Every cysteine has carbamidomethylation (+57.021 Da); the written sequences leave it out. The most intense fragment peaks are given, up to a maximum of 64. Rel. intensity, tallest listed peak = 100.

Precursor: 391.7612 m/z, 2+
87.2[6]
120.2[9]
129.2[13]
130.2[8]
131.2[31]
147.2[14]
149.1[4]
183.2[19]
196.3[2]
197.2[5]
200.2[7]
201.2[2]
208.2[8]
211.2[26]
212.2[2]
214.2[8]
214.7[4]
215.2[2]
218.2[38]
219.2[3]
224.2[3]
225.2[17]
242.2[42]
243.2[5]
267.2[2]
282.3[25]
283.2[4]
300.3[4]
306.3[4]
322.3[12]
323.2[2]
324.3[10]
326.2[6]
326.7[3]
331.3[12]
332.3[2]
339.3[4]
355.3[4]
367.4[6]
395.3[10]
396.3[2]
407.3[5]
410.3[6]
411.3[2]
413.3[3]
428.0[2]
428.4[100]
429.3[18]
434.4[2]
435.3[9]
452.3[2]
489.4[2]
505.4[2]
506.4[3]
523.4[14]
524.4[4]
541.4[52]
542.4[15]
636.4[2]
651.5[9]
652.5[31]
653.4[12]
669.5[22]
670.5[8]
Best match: IQLPLAK
Assignment confidence: 99%
Other candidates: -
Modified residues: none
Elemental formula: C37H67N9O9
Precursor mass error: +2.1 ppm
Cleavages seen: 6 of 6
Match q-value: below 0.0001
Protein match: Uncharacterized protein (Nmar_0571, A9A254)
Location: 17-23
Taxon: Nitrosopumilus maritimus
Order taken from the database: none
Peak assignments:
mz,ion
129.2,y(1)-18
147.2,y(1)
200.2,y(2)-18
214.2,a(2)
214.7,y(4)^2
218.2,y(2)
224.2,b(2)-18
225.2,b(2)-17
242.2,b(2)
331.3,y(3)
355.3,b(3)
410.3,y(4)-18
428.4,y(4)
429.3,y(4)+i
434.4,b(4)-18
435.3,b(4)-17
452.3,b(4)
523.4,y(5)-18
541.4,y(5)
542.4,y(5)+i
636.4,b(6)
651.5,y(6)-18
652.5,y(6)-17
653.4,y(6)-17+i
669.5,y(6)
670.5,y(6)+i

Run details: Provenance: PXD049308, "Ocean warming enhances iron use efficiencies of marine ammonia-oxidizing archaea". The biological source of the sample is Nitrosopumilus maritimus SCM1. Sample details: strain: SCM1; material: whole cells; medium: trace metal clean medium with 1 mM ammonia. Proteins were subjected to digestion with trypsin. Spectrometer: Orbitrap Fusion. Expect fragment mass errors of up to 0.5 m/z.